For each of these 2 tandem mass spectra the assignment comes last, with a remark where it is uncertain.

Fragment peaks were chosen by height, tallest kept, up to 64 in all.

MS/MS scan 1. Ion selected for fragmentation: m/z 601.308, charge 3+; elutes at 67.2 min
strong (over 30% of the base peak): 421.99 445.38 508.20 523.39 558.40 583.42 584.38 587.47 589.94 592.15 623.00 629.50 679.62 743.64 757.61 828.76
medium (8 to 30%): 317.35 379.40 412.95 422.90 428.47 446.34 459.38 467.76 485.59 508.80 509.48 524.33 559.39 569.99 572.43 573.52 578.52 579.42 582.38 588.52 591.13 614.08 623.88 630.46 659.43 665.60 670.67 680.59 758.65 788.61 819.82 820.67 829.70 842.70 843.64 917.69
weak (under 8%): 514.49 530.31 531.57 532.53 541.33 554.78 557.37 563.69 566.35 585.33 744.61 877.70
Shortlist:
- C[+57.0215]KQLEEEQQALQK[+42.0106]K: probable, 85%
Mods: carbamidomethylation on C1 and acetylation on K13; Backbone bonds with an ion: 10 of 13; Protein: Tropomyosin beta chain (TPM2, P07951); Organism: Homo sapiens
Fragment assignments:
- y2, 317.35
- y3, 445.38
- y4, 558.40
- y5, 629.50
- y6²⁺, 379.40
- y8²⁺, 508.20
- y9²⁺, 572.43
- b4, 530.31
- b5, 659.43
- b6, 788.61
- b7²⁺, 459.38
- b8²⁺, 523.39
- b9²⁺, 587.47
- b10²⁺, 623.00
- b11²⁺, 679.62
- b12²⁺, 743.64
- b13²⁺, 828.76
- y4-NH3, 541.33
- b8-H2O²⁺, 514.49
- b9-H2O²⁺, 578.52
- y6 or y12²⁺, 757.61
- y3 13C, 446.34
- y4 13C, 559.39
- y5 13C, 630.46

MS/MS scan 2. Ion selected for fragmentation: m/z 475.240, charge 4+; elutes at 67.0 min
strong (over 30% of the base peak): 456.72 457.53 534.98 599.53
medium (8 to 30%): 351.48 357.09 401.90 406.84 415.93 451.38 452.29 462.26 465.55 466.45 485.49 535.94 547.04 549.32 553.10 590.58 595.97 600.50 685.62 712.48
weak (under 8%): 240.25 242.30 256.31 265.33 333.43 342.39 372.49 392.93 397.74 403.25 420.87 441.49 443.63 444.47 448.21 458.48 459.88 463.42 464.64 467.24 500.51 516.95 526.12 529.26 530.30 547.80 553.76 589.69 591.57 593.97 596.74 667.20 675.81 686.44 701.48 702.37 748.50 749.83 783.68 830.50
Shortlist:
- LKGTED[+57.0215]EVEKYSESVK: likely, 75%
- LKGTEDE[+57.0215]VEKYSESVK: unlikely, 5%
- LKGTE[+57.0215]DEVEKYSESVK: unlikely, 5%
The fragments leave the site open.
Protein: Tropomyosin beta chain (TPM2, P07951); Organism: Homo sapiens
Fragment assignments, assuming the first:
- y4, 462.26
- y5, 549.32
- y6, 712.48
- y8²⁺, 485.49
- y9²⁺, 534.98
- y10²⁺, 599.53
- y11²⁺, 685.62
- y12²⁺, 749.83
- y14³⁺, 553.10
- y15³⁺, 595.97
- b2, 242.30
- b5, 529.26
- b6, 701.48
- b7, 830.50
- b7²⁺, 415.93
- b8²⁺, 465.55
- y9³⁺ or y6²⁺, 357.09
- b8-H2O²⁺ or b8-NH3²⁺, 456.72
- y4 13C, 463.42

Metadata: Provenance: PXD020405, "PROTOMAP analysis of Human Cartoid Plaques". Organism of origin: Homo sapiens. Protease for the digest: trypsin. The peptide ions were fragmented by CID. Fragment tolerance: 0.5 m/z.